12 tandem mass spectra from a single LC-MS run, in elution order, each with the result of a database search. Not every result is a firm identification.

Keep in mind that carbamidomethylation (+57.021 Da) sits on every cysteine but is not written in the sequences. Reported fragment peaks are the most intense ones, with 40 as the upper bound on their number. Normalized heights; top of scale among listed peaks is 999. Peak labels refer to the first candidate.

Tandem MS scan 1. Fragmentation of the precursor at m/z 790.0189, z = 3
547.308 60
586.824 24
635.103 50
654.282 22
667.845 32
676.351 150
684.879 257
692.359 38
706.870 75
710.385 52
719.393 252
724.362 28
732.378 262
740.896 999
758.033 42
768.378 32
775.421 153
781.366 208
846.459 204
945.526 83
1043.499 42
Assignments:
  547.308 y5
  676.351 y6
  775.421 y7
  846.459 y8
  945.526 y9
Best candidate: NAS[Phospho]MNTQHGTATEVAVETTTPK [less likely, 15%]; alternatively NASMNTQHGT[Phospho]ATEVAVETTTPK [less likely, 15%]; alternatively NASMNTQHGTAT[Phospho]EVAVETTTPK [less likely, 15%]; alternatively NASMNT[Phospho]QHGTATEVAVETTTPK [less likely, 10%]
Same sequence; the site is what is uncertain.

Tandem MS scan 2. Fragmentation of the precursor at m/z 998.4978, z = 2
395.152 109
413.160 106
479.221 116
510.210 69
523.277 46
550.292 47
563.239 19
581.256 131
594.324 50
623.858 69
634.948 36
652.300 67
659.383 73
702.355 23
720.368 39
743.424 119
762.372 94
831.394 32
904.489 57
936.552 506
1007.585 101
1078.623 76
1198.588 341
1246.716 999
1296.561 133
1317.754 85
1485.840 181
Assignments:
  581.256 b6-H3PO4
  594.324 PPAEKA internal
  623.858 y13++
  652.300 b7-H3PO4
  659.383 y14++
  743.424 y16++
  936.552 y9
  1007.585 y10
  1078.623 y11
  1246.716 y13
  1317.754 y14
  1485.840 y16
Best candidate: [Acetyl]-S[Phospho]ETAPAAPAAAPPAEKAPVK [about even, 60%]; alternatively [Acetyl]-SET[Phospho]APAAPAAAPPAEKAPVK [less likely, 30%]
Same sequence; the site is what is uncertain.
Protein match: Histone H1.2 (H1-2, P16403)

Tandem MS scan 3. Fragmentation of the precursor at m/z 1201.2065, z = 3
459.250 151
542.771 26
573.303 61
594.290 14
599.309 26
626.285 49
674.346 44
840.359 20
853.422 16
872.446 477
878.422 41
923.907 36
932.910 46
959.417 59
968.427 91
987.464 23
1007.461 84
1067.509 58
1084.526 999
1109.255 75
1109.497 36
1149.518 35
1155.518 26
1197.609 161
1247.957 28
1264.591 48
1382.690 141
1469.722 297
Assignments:
  459.250 y5
  542.771 y11++
  573.303 y6
  599.309 y12++
  674.346 y7
  872.446 y9
  878.422 b7
  932.910 b17-H3PO4++
  968.427 b18-H3PO4++
  987.464 y10
  1007.461 b8
  1067.509 y11-NH3
  1084.526 y11
  1197.609 y12
  1264.591 b11
  1382.690 y14
  1469.722 y15
Best candidate: YTLENKEEGSLS[Phospho]DTEADAVSGQLPDPTTNPSAGK [about even, 40%]; alternatively YTLENKEEGSLSDT[Phospho]EADAVSGQLPDPTTNPSAGK [less likely, 30%]; alternatively YTLENKEEGS[Phospho]LSDTEADAVSGQLPDPTTNPSAGK [less likely, 20%]
Same sequence; the site is what is uncertain.
Protein match: Leucine-rich repeat-containing protein 47 (LRRC47, Q8N1G4)

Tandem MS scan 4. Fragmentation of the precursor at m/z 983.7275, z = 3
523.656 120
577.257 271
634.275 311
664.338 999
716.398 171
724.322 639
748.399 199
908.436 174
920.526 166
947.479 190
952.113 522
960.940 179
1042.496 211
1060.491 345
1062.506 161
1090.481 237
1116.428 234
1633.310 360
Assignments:
  577.257 y5
  664.338 b6
  724.322 y6
  947.479 b8
  1062.506 b9
Best candidate: RPSPPEPWDEEDGASCS[Phospho]TFFGSEER [less likely, 30%]; alternatively RPSPPEPWDEEDGAS[Phospho]CSTFFGSEER [less likely, 20%]; alternatively RPSPPEPWDEEDGASCST[Phospho]FFGSEER [less likely, 10%]
Same sequence; the site is what is uncertain.

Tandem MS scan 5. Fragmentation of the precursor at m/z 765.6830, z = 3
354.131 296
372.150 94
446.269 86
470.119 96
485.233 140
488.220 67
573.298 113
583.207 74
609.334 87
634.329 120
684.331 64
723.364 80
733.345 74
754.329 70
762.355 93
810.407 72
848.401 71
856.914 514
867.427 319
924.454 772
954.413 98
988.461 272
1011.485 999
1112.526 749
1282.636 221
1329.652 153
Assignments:
  372.150 b4-H3PO4
  446.269 y4
  470.119 b4
  485.233 b5-H3PO4
  583.207 b5
  609.334 y5
  723.364 y6
  810.407 y7
  848.401 y17-NH3++
  856.914 y17++
  867.427 y8
  924.454 y9
  1011.485 y10
  1112.526 y11
  1282.636 y13
Best candidate: SS[Phospho]SQIPEGFGLTSGGSNYSLAR [about even, 40%]; alternatively SSS[Phospho]QIPEGFGLTSGGSNYSLAR [less likely, 30%]; alternatively S[Phospho]SSQIPEGFGLTSGGSNYSLAR [less likely, 30%]
Same sequence; the site is what is uncertain.
Protein match: WD repeat-containing protein 7 (WDR7, Q9Y4E6)

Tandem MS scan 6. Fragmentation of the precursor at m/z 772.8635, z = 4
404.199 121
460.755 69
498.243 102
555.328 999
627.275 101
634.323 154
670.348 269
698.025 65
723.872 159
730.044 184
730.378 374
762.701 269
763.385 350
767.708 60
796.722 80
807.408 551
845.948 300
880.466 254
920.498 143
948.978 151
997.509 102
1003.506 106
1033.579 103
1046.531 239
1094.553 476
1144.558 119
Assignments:
  460.755 y8++
  555.328 y5
  670.348 y6
  762.701 y20+++
  807.408 y7
  845.948 y15++
  880.466 y16-H3PO4++
  920.498 y8
  948.978 y17-H3PO4++
  997.509 y18-H3PO4++
  1033.579 y9
  1094.553 y20-H3PO4++
Best candidate: SCDEPLTPPPHS[Phospho]PTSMLQLIHDPVSPR [more likely than not, 80%]

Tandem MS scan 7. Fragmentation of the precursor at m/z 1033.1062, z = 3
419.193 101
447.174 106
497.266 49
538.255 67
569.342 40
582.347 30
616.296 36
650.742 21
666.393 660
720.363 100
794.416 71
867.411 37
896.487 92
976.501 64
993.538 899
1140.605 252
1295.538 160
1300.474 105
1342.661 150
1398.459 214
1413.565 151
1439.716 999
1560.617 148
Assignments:
  497.266 y9++
  569.342 y5
  650.742 b11-H3PO4++
  666.393 y6
  720.363 y13++
  896.487 y8
  976.501 y9-NH3
  993.538 y9
  1140.605 y10
  1300.474 b11-H3PO4
  1342.661 y12
  1398.459 b11
  1413.565 b24++
  1439.716 y13
  1560.617 b13-H3PO4
Best candidate: KTS[Phospho]FDQDS[Phospho]DVDIFPSDFPTEPPSLPR [about even, 40%]; alternatively KT[Phospho]SFDQDS[Phospho]DVDIFPSDFPTEPPSLPR [less likely, 25%]; alternatively KT[Phospho]S[Phospho]FDQDSDVDIFPSDFPTEPPSLPR [less likely, 25%]
Same sequence; the site is what is uncertain.
Protein match: DNA topoisomerase 2-beta (TOP2B, Q02880)

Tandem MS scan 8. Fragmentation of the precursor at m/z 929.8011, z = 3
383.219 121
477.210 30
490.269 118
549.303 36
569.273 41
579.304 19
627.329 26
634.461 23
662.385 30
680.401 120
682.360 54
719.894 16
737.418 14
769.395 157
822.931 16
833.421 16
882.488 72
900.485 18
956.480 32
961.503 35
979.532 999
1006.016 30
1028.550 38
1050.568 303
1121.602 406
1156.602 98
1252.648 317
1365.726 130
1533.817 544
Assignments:
  383.219 y3
  477.210 GYQQ internal
  490.269 y9++
  569.273 y5
  680.401 b7-H3PO4
  682.360 y6
  737.418 b8-H3PO4
  769.395 y7
  822.931 y16-NH3++
  882.488 y8
  900.485 b9-H3PO4
  979.532 y9
  1028.550 b10-H3PO4
  1050.568 y10
  1121.602 y11
  1156.602 b11-H3PO4
  1252.648 y12
  1365.726 y13
  1533.817 y15
Best candidate: SLS[Phospho]PSLLGYQQPALMAAPLSLADAHR [about even, 60%]; alternatively SLSPS[Phospho]LLGYQQPALMAAPLSLADAHR [less likely, 20%]; alternatively S[Phospho]LSPSLLGYQQPALMAAPLSLADAHR [less likely, 15%]
Same sequence; the site is what is uncertain.
Protein match: Nuclear factor of activated T-cells, cytoplasmic 2 (NFATC2, Q13469)

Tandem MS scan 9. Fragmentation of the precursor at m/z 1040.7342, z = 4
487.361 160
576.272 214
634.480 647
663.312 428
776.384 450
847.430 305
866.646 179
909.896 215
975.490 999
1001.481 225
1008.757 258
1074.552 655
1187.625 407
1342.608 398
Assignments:
  576.272 y5
  663.312 y6
  776.384 y7
  847.430 y8
  975.490 y9
  1074.552 y10
  1187.625 y11
Best candidate: AASEQQADTSGGDS[Phospho]PKDESKPPFSYAQLIVQAISSAQDR [less likely, 25%]; alternatively AASEQQADTSGGDSPKDESKPPFS[Phospho]YAQLIVQAISSAQDR [less likely, 5%]; alternatively AASEQQADTSGGDSPKDES[Phospho]KPPFSYAQLIVQAISSAQDR [less likely, 5%]; alternatively AASEQQADTS[Phospho]GGDSPKDESKPPFSYAQLIVQAISSAQDR [less likely, 5%]
Same sequence; the site is what is uncertain.

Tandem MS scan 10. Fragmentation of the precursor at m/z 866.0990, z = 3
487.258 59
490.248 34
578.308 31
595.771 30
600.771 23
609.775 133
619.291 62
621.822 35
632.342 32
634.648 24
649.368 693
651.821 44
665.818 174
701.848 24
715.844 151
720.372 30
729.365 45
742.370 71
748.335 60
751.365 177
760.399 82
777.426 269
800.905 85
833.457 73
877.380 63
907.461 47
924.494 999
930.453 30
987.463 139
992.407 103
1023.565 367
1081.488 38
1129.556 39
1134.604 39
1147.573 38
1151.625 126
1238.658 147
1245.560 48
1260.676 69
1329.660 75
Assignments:
  632.342 y5-NH3
  649.368 y5
  760.399 y6-NH3
  777.426 y6
  907.461 y7-NH3
  924.494 y7
  1023.565 y8
  1134.604 y9-NH3
  1147.573 b12-H3PO4
  1151.625 y9
  1238.658 y10
  1245.560 b12
Best candidate: SSS[Phospho]APLIHGLSDLSQVFQPYTLR [less likely, 30%]; alternatively S[Phospho]SSAPLIHGLSDLSQVFQPYTLR [less likely, 25%]; alternatively SS[Phospho]SAPLIHGLSDLSQVFQPYTLR [less likely, 20%]; alternatively SSSAPLIHGLS[Phospho]DLSQVFQPYTLR [less likely, 15%]
Same sequence; the site is what is uncertain.
Protein match: PABIR family member 2 (PABIR2, Q7Z309)

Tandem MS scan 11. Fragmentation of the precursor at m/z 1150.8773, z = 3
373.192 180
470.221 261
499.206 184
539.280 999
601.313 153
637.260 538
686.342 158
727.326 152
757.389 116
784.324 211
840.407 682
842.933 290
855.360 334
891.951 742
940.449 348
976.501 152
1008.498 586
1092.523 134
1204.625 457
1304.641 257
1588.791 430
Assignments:
  470.221 PADVS internal
  539.280 y5-H3PO4
  637.260 y5
  686.342 y6-H3PO4
  757.389 y7-H3PO4
  784.324 y6
  840.407 b8
  842.933 y16-H3PO4++
  855.360 y7
  940.449 y17++
  1008.498 b10
  1204.625 b12
Best candidate: ILDPNTGEPAPVLSS[Phospho]PPPADVSTFLAFPS[Phospho]PEK [more likely than not, 70%]; alternatively ILDPNTGEPAPVLS[Phospho]SPPPADVSTFLAFPS[Phospho]PEK [less likely, 20%]
Same sequence; the site is what is uncertain.
Protein match: Ran GTPase-activating protein 1 (RANGAP1, P46060)

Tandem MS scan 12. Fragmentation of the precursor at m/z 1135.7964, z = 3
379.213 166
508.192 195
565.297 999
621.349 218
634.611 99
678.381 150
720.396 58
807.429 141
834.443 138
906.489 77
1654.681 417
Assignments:
  565.297 y5
  678.381 y6
  807.429 y7
  906.489 y8
Best candidate: DY[Phospho]NDLFDGDDMSNAGDFLNDNAVEIPSFSK [about even, 40%]; alternatively DYNDLFDGDDMS[Phospho]NAGDFLNDNAVEIPSFSK [less likely, 20%]
Same sequence; the site is what is uncertain.

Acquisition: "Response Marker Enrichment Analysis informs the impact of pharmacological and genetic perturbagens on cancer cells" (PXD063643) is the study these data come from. The sample analysed here came from Homo sapiens. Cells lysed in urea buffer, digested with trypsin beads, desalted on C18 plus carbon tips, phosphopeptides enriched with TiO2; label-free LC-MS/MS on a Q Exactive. Conditions of this sample: strain: HL-60; material: acute myeloid leukaemia cell line cells; health: acute myeloid leukaemia; treatment: cytarabine; dose: 2 µM; time: 2 h; extract: phosphopeptide enrichment (TiO2). Protein cleavage by trypsin. Acquisition was done on Q Exactive.